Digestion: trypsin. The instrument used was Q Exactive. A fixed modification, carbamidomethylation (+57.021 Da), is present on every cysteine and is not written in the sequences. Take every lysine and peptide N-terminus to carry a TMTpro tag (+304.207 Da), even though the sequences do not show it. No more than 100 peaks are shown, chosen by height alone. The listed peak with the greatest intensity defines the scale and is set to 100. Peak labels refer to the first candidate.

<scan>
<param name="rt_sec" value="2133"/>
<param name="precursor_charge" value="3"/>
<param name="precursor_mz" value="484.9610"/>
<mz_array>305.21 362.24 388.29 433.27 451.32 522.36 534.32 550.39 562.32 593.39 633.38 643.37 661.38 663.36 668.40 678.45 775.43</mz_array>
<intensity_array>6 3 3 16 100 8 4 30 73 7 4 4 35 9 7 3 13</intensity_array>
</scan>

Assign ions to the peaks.
m/z 451.32: y1 +K
m/z 550.39: y2 +V
m/z 678.45: y3 +Q
m/z 362.24: b1 +G
m/z 433.27: b2 +A
m/z 562.32: b3 +E
m/z 661.38: b4 +V
m/z 775.43: b5 +N
m/z 643.37: b4-18
m/z 534.32: a3
m/z 305.21: whole tag

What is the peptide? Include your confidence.
GAEVNQVK, very high

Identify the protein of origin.
Unconventional myosin-Ib (MYO1B, O43795), residues 132 to 139.

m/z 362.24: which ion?
m/z 362.24: b1, the first residue (G), charge 1+.

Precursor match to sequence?
With a calculated m/z of 484.9604, the error comes to +1.3 ppm.